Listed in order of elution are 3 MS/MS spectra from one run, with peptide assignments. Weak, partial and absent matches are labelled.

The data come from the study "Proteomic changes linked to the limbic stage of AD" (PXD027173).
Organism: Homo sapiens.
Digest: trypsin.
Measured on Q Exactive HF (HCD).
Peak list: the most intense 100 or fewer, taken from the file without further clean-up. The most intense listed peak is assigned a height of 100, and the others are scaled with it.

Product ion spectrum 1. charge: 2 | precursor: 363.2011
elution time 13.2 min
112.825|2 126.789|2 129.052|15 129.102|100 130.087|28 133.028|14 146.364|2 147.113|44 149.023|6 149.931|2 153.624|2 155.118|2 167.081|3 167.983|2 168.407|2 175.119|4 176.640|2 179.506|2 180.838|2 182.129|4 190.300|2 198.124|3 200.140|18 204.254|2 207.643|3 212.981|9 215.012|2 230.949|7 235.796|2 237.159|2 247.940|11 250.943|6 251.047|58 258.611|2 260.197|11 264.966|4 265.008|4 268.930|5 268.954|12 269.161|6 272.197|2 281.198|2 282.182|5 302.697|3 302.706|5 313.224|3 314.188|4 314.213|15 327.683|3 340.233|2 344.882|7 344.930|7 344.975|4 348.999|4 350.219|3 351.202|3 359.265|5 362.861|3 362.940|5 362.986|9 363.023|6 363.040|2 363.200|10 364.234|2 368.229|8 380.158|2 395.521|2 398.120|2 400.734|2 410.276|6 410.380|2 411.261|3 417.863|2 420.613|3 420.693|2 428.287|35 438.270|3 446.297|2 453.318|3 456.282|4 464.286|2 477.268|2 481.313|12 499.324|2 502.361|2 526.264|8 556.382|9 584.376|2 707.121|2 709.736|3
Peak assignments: none made
Leading candidate: not identified

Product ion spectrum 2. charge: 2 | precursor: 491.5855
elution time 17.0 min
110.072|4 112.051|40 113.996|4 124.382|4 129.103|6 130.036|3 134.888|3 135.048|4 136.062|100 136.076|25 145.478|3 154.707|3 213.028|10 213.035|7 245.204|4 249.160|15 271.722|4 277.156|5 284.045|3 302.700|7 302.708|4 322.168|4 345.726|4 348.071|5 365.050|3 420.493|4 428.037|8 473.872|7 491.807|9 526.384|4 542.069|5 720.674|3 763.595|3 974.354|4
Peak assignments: none made
Leading candidate: no peptide assigned

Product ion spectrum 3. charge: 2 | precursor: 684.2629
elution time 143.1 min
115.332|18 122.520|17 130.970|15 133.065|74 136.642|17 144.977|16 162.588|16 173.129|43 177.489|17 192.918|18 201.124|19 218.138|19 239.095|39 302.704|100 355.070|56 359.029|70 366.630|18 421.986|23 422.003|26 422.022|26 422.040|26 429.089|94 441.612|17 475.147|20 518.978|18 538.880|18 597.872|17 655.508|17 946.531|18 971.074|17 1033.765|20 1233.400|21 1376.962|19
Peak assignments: none made
Leading candidate: unassigned